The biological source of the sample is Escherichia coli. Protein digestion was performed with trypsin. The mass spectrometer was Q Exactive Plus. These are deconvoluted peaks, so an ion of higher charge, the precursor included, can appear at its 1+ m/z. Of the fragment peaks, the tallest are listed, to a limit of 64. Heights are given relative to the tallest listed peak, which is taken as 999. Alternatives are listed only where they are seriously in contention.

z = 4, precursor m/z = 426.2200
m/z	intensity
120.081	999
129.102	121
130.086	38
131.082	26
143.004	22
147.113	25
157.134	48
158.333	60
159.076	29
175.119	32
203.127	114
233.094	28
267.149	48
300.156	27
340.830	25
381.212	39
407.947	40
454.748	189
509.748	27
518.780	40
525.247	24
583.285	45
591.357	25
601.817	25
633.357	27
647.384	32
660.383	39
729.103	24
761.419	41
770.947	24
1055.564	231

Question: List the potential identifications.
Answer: LADAEFFFNTDRKK 99%

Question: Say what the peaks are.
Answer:
* 120.081 = imm(F)
* 1055.564 = y8
* 454.748 = y7++
* 129.102 = y1-H2O
* 157.134 = a2
* 761.419 = y6
* 381.212 = y6++
* 130.086 = y1-NH3
* 647.384 = y5
* 300.156 = b3
* 601.817 = y9++
* 147.113 = y1

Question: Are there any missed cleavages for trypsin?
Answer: After R12 and K13; 2 in total.

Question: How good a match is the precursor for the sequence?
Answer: By calculation the m/z is 426.2203, which means an error of -0.8 ppm.

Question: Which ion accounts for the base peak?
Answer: m/z 120.081 is identified as imm(F), representing the immonium ion of phenylalanine.